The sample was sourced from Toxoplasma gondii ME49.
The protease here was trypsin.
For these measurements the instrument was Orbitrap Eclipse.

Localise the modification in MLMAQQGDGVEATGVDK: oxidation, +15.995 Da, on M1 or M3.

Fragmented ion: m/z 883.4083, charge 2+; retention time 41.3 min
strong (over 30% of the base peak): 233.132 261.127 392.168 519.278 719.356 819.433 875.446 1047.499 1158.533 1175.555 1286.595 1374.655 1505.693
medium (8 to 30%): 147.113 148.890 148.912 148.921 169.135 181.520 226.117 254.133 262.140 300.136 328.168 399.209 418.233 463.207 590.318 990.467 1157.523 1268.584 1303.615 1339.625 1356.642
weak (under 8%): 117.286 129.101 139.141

The modification must be on M1, not on M3, to fit b2 at 261.127 and y15 at 1505.693. The position is M1, as in M(ox)LMAQQGDGVEATGVDK.

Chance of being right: 99%
Peak annotations:
y1	147.113
y2	262.140
y4	418.233
y5	519.278
y6	590.318
y7	719.356
y9	875.446
y10	990.467
y11	1047.499
y12	1175.555
y13	1303.615
y14	1374.655
y15	1505.693
b2	261.127
b3	392.168
b4	463.207
y1-H2O	129.101
y12-NH3	1158.533
y13-NH3	1286.595
y14-H2O	1356.642
b3-CH4SO	328.168
b4-CH4SO	399.209
a2	233.132